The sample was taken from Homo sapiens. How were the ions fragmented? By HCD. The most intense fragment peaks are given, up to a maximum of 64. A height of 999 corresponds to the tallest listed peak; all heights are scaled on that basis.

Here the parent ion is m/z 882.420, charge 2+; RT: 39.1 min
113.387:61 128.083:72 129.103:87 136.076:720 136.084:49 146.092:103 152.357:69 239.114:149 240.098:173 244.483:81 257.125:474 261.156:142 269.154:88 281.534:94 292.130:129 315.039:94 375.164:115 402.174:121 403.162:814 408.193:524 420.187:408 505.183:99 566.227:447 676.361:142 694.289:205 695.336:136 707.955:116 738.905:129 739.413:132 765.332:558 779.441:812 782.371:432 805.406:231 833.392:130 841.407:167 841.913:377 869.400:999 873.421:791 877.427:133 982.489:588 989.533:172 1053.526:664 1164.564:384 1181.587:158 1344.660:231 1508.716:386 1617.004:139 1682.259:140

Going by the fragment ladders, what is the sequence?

Charge 2+ and m/z 882.420 put the neutral mass of the precursor at 1762.825 Da.

The y ladder begins at 19.018 (water plus a proton) and is read from the C-terminus:
y2 261.156: +242.138 = a gap that could be E + L/I, or K + N
y3 408.193: +147.037 = M(+15.99)
y(n) 695.336: +287.143 = a gap that could be M + R, or T + W
y(n) 782.371: +87.035 = S
y(n) 869.400: +87.029 = S
y(n) 982.489: +113.089 = L/I
y(n) 1053.526: +71.037 = A
y(n) 1181.587: +128.061 = Q
y(n) 1344.660: +163.073 = Y
Subtract the last y ion from the whole peptide (MH+): 419.17 = a gap (residues unknown)

We read the b series from the N-terminus, starting from a proton (1.007):
b2 257.125: +256.118 = tentatively Q + Q
b3 420.187: +163.062 = Y

Partial sequence: [gap 256.118]YYQALSS[gap 287.143]M[Oxidation][gap 242.138]. Each L may be isoleucine.

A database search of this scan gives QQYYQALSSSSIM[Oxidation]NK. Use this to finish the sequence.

256.118: QQ, 256.117 by calculation
287.143: SSI, 287.148 by calculation
242.138: NK, 242.138 by calculation
The peptide's calculated mass is 1762.820 Da.

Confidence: 99%
Identified fragments:
m/z 869.40: y(8)
m/z 403.16: b(3)-NH3
m/z 873.42: parent-H2O++
m/z 136.08: Y immonium
m/z 1053.53: y(10)
m/z 982.49: y(9)
m/z 765.33: b(6)-NH3
m/z 408.19: y(3)
m/z 257.13: b(2)
m/z 566.23: b(4)-NH3
m/z 782.37: y(7)
m/z 420.19: b(3)
m/z 1164.56: y(11)-NH3
m/z 805.41: y(8)-CH4SO
m/z 1344.66: y(12)
m/z 694.29: b(5)-NH3
m/z 240.10: b(2)-NH3
m/z 989.53: y(10)-CH4SO
m/z 1181.59: y(11)
m/z 239.11: b(2)-H2O
m/z 261.16: y(2)
m/z 695.34: y(6)
m/z 877.43: b(7)-H2O
m/z 292.13: QY internal
m/z 402.17: b(3)-H2O
m/z 129.10: y(1)-H2O